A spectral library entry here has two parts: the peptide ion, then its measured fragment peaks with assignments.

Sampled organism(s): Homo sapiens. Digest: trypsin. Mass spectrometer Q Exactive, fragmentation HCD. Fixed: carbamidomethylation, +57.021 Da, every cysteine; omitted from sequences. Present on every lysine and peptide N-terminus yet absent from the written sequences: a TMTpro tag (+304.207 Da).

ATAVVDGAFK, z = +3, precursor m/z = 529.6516
101.071	1	?
103.055	2	?
120.081	44	imm F
143.118	1	?
145.061	3	internal DG-CO
169.097	1	?
171.149	2	internal VV-CO
173.056	11	internal DG
187.107	2	internal VD-CO
191.118	3	?
198.087	2	?
199.144	1	internal VV
215.102	12	internal VD
216.098	1	?
230.148	1	?
230.170	8	?
233.180	3	?
244.093	3	internal DGA
265.666	3	?
272.124	8	internal VDG
274.671	1	?
297.156	3	?
299.697	3	y2++
305.214	7	whole tag
314.171	2	internal VVD
324.206	4	?
348.256	3	a1
376.251	13	b1
388.288	3	?
433.273	2	?
449.303	1	a2
450.317	3	?
451.320	57	y1
459.288	7	b2-H2O
477.299	24	b2
502.331	1	?
504.310	3	?
520.341	9	a3
547.332	5	?
548.336	100	b3
597.386	2	?
598.388	34	y2
619.410	10	a4
629.393	1	b4-H2O
646.401	3	?
647.404	80	b4
669.425	3	y3
726.445	6	y4
746.473	4	b5
841.473	5	y5
861.500	3	b6
918.521	3	b7
Estimated confidence: 0.99

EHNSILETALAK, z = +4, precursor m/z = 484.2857
102.055	5	imm E
110.071	10	imm H
120.081	2	?
142.150	5	?
143.147	2	?
146.060	2	?
146.163	3	?
147.161	4	?
157.133	7	internal AL-CO
167.081	2	?
185.128	3	internal AL
195.077	3	?
199.180	2	internal IL-CO
202.082	2	internal NS
213.087	3	?
227.175	2	internal IL
230.170	6	?
232.177	2	?
233.180	3	?
243.134	3	internal LE
272.163	3	?
286.161	13	b2++
305.214	8	whole tag
326.171	5	?
342.681	2	?
343.183	44	b3++
355.699	2	?
363.696	5	?
371.693	2	?
372.702	13	?
377.193	2	?
377.694	58	b4-H2O++
386.196	4	?
386.699	100	b4++
388.288	3	?
406.261	2	a1
411.724	2	?
420.238	10	?
420.731	9	?
428.742	2	?
429.244	21	?
433.735	2	?
434.235	24	b5-H2O++
434.258	8	b1
443.241	23	b5++
450.317	3	?
451.320	59	y1
499.783	11	b6++
521.355	2	?
522.357	53	y2
543.321	3	a2
564.305	7	b7++
564.401	2	?
571.315	15	b2
605.823	11	b8-H2O++
635.441	7	y3
685.358	5	b3
744.398	2	a4
754.380	3	b4-H2O
772.390	7	b4
776.449	2	?
857.475	2	a5
867.465	2	b5-H2O
885.474	6	b5
Estimated confidence: 0.99

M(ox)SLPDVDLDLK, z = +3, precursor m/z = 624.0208
120.081	4	?
141.102	3	?
161.803	3	?
180.632	2	?
183.113	2	internal SL-H2O
185.092	12	internal PD-CO
187.107	6	internal DV-CO
201.123	25	internal SL
213.087	72	internal PD
215.103	6	internal DV
226.628	5	?
229.118	13	internal DL
230.170	15	?
233.180	5	?
256.147	3	?
261.139	6	?
266.150	4	?
269.652	4	?
270.145	2	?
284.160	10	?
303.684	6	?
305.214	15	whole tag
312.155	15	internal PDV
312.689	5	?
328.113	4	?
330.129	3	internal DVD
344.145	6	internal DLD
360.257	3	?
388.251	11	y4-NH3++
388.287	5	?
409.172	3	?
427.182	54	internal PDVD
443.214	2	internal DVDL
447.289	4	?
450.316	5	?
451.253	2	?
451.320	100	y1
452.250	25	b1
457.273	5	?
475.283	26	b2-CH4SO
511.287	8	a2
512.272	3	?
521.271	16	b2-H2O
538.280	2	?
539.282	67	b2
560.372	19	?
563.401	2	?
564.404	49	y2
570.356	7	?
588.367	27	b3-CH4SO
606.361	4	?
634.354	10	b3-H2O
651.360	4	?
652.365	77	b3
655.293	7	internal PDVDLD
661.421	4	y3-H2O
678.426	2	?
679.431	42	y3
792.515	8	y4
800.446	15	b5-CH4SO
864.445	22	b5
907.540	5	y5
1014.543	12	b7-CH4SO
1078.540	13	b7
Estimated confidence: 0.99